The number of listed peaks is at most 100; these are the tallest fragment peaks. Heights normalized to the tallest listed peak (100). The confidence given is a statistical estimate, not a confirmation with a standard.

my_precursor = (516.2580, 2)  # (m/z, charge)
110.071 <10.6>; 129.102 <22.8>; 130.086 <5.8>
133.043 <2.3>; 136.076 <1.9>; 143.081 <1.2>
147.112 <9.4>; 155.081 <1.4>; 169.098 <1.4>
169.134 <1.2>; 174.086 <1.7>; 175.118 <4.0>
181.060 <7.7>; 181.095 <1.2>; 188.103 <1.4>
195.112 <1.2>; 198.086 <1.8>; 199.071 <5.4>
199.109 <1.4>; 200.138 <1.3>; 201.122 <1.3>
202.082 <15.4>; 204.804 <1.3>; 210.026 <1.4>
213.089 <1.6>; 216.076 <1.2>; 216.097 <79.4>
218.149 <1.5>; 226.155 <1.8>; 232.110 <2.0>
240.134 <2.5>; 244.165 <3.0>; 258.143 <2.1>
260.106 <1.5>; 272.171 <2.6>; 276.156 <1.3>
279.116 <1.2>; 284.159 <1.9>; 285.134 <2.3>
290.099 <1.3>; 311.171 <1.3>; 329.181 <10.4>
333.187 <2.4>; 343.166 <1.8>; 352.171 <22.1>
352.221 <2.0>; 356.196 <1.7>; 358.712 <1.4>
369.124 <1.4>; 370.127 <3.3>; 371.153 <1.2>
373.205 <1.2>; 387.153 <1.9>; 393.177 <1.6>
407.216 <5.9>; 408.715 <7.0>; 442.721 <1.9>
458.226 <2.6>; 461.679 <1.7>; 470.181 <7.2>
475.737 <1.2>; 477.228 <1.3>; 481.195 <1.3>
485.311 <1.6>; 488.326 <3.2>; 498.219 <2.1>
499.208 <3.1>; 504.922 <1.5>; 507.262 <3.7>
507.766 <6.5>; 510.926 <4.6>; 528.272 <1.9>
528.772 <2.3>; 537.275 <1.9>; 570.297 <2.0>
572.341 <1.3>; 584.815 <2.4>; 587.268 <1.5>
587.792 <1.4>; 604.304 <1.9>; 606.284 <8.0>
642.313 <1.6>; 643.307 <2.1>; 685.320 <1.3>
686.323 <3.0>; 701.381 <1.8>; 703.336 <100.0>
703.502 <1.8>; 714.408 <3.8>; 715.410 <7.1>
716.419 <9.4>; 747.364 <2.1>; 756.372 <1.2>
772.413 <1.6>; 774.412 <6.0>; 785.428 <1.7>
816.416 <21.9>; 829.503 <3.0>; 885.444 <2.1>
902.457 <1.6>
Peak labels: y1 +R at 175.12; y3 +SA at 333.19; y6 +GSE at 606.28; y7 +P at 703.34; y7²⁺ at 352.17; y8 +L at 816.42; y8²⁺ at 408.72; b2 +SQ at 216.10; b3 +L at 329.18; y7-H2O at 685.32; y7-H2O²⁺ at 343.17; b2-H2O at 198.09; b2-NH3 at 199.07; b3-H2O at 311.17; a2 at 188.10; int. PG at 155.08; int. PGSE at 371.15
Peptide: SQLPGSESAR
Confidence: very high, 98%
Mods: none | Calculated mass: 1030.5043 Da | Matched intensity: 52% | Backbone bonds with an ion: 5 of 9 | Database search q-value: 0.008

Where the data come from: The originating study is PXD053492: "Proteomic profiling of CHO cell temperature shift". Species: Cricetulus griseus. Sample conditions: strain: CHO-K1 (monoclonal antibody producing); material: cells; medium: SFM-II; treatment: temperature shift to 31 °C. Proteins were cut into peptides with trypsin. Run on Orbitrap Eclipse, fragmented with HCD.